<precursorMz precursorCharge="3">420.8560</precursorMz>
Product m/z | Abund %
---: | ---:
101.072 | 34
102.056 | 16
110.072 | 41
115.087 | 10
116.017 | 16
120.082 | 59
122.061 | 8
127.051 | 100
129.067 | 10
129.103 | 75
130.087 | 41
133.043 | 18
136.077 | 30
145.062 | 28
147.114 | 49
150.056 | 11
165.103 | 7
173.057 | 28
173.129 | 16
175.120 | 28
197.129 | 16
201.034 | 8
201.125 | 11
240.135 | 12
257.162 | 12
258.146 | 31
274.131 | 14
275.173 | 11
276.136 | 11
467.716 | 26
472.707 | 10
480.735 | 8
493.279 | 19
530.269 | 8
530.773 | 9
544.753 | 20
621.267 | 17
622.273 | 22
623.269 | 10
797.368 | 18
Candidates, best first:
1. GDGPHGSC(+57.02)AFQK - 99%
Calculated monoisotopic mass: 1259.5353 Da
Precursor mass error: +8.6 ppm
Matched intensity: 57%
Cleavages seen: 6 of 11
Source protein: Protein mono-ADP-ribosyltransferase PARP12 (PARP12, Q9H0J9)
Residues: 162-173
Neutral mass: 1259.546 Da
Residues the ladder does not order: G1-D2, G3-P4, G6-C8, A9-F10
Annotation: 101.07 immonium Q, 110.07 immonium H, 120.08 immonium F, 129.10 y1-H2O, 130.09 y1-NH3, 133.04 immonium C(cam), 145.06 a2, 147.11 y1, 173.06 b2, 257.16 y2-H2O, 258.15 y2-NH3, 275.17 y2, 276.14 internal FQ, 467.72 y8++, 493.28 y4, 544.75 y10++, 797.37 y7

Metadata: The material is from Homo sapiens. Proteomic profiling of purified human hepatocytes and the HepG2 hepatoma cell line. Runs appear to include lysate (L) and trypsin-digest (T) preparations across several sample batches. Sample conditions: method: Q Exactive, LC-MS/MS. Enzyme used for proteolysis: trypsin. Fragmented by HCD.